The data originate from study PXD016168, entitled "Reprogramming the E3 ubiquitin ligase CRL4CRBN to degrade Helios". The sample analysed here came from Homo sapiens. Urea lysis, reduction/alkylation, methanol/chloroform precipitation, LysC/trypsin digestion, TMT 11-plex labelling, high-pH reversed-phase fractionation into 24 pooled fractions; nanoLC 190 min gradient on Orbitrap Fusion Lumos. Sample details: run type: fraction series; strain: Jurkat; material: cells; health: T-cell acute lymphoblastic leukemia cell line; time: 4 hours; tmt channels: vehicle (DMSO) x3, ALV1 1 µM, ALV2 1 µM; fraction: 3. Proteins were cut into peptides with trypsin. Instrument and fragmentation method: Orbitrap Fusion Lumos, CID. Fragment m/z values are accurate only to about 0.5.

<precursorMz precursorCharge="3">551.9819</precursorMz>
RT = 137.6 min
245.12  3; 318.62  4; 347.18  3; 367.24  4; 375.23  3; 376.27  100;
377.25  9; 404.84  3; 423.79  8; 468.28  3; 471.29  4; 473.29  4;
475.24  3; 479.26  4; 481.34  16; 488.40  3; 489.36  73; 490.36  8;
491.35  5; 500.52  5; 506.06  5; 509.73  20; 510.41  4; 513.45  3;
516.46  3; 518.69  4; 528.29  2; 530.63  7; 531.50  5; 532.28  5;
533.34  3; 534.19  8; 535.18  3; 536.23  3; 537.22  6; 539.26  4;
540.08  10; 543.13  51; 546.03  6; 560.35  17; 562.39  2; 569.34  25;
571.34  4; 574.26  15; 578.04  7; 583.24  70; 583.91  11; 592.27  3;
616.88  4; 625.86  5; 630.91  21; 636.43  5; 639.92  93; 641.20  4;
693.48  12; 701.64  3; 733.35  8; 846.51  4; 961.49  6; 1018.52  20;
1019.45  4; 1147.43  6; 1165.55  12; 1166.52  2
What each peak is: {"376.27": "y1", "489.36": "y2", "636.43": "y3", "693.48": "y4", "347.18": "y4++", "404.84": "y5++", "592.27": "y8++", "471.29": "b2", "733.35": "b4", "846.51": "b5", "423.79": "b5++", "961.49": "b6", "481.34": "b6++", "1018.52": "b7", "509.73": "b7++", "1165.55": "b8", "583.24": "b8++", "639.92": "b9++", "569.34": "b3-NH3", "574.26": "b8-H2O++", "630.91": "b9-H2O++", "377.25": "y1 iso1", "490.36": "y2 iso1", "1019.45": "b7 iso1", "1166.52": "b8 iso1"}
Possible identities:
- [TMT6plex]-LQDM[Oxidation]LDGFIK[TMT6plex] (confidence 0.99)
Modifications: a TMT 6/10/11-plex tag on the N-terminus, oxidation on M4 and a TMT 6/10/11-plex tag on K10 | Theoretical neutral mass: 1652.9213 Da | Matched intensity: 70% | Cleavages seen: 7 of 9 | Source protein: Eukaryotic translation initiation factor 5 (EIF5, P55010) | Measured neutral mass: 1652.924 Da